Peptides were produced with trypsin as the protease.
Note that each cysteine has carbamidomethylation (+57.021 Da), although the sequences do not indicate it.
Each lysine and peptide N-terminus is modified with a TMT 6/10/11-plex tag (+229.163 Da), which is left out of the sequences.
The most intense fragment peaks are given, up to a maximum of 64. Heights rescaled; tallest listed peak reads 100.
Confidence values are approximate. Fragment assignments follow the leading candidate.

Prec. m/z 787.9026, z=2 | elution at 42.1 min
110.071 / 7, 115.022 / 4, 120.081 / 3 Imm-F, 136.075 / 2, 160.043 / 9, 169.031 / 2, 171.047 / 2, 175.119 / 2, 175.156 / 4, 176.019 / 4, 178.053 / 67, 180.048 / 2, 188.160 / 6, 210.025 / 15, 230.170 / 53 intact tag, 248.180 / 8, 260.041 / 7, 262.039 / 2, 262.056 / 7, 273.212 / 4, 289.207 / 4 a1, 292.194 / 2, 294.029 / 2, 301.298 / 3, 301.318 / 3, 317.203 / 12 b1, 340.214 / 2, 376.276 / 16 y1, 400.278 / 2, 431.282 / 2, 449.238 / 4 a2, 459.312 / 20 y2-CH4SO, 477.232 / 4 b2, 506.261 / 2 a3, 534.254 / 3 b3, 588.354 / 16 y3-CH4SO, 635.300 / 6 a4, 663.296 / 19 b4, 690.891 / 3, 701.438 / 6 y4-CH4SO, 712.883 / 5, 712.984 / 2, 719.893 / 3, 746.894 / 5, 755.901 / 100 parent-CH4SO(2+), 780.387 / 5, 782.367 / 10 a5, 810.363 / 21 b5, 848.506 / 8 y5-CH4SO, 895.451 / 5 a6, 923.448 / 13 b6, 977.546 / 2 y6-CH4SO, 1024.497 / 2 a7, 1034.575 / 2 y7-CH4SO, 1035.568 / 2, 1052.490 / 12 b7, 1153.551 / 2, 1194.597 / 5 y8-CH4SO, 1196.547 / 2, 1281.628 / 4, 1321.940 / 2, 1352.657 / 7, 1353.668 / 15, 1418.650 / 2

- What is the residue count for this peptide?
  Peptide length = 9 residues.

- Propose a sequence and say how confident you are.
  SCGEFIEM(ox)K
P(correct): 99%

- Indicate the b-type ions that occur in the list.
  b1, b2, b3, b4, b5, b6 and b7.

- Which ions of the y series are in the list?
  y1.